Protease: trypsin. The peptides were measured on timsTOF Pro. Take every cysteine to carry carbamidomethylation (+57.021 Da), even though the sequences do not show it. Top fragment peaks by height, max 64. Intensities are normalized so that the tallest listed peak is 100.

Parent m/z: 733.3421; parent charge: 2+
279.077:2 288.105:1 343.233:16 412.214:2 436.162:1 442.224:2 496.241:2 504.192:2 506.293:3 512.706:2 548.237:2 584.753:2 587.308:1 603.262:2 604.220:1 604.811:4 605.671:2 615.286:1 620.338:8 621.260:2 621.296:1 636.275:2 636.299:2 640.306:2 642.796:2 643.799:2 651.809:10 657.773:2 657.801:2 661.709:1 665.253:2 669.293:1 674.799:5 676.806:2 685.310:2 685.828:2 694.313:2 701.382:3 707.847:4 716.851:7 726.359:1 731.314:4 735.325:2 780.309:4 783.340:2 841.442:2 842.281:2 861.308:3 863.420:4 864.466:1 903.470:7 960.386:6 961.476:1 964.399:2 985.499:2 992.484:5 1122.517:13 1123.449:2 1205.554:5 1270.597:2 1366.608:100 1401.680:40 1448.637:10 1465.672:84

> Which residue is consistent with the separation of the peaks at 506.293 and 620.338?
The spacing of 114.045 matches asparagine (N), whose residue mass is 114.043.

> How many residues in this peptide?
12 residues.

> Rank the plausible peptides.
#1 VPM[+15.9949]MQQDNYPVK - 0.98

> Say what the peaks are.
343.23 [y3], 496.24 [y8++], 504.19 [internal-PM[+15.9949]MQ], 506.29 [y4], 603.26 [b5], 620.34 [y5], 674.80 [y11-H2O++], 731.31 [b6], 863.42 [y7], 960.39 [b8], 1122.52 [y9], 1123.45 [b9], 1205.55 [y10-CH4SO], 1366.61 [y11], 1465.67 [parent]